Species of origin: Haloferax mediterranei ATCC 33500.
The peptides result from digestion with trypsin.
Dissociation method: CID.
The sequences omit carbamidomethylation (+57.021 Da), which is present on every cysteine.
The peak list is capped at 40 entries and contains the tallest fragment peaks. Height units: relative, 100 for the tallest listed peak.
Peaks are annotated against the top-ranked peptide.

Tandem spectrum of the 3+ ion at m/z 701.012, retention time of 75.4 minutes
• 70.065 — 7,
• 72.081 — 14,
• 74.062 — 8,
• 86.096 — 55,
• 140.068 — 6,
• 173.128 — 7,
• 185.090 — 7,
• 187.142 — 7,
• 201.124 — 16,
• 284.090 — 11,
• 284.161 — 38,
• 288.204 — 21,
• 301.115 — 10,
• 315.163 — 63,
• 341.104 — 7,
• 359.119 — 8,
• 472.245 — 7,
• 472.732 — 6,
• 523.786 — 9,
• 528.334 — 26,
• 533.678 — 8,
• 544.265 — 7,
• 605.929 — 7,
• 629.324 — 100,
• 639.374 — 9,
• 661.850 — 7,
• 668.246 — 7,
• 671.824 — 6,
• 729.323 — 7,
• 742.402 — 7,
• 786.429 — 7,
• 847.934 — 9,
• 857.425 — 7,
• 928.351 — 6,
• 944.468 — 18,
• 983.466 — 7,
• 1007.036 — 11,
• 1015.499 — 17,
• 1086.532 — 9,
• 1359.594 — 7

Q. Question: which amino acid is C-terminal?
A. It is arginine (R).

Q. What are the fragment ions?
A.
imm P 70.07
imm V 72.08
imm L/I 86.10
a2 173.13
b2 201.12
b3-H2O 284.16
y2 288.20
internal-NDA 301.12
y5(2+) 315.16
internal-END 359.12
y8(2+) 472.73
b5 528.33
y5 629.32
b6-H2O 639.37
y6 742.40
b7 786.43
y7 857.43
y8 944.47
b9 1015.50
b10 1086.53

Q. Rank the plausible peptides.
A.
1. VTTILEENDAASDLPEDLR [99%]

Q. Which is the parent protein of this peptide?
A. Small ribosomal subunit protein uS15 (rps15P, I3R3R6), residues 75 to 93.

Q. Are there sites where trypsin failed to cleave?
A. No missed sites.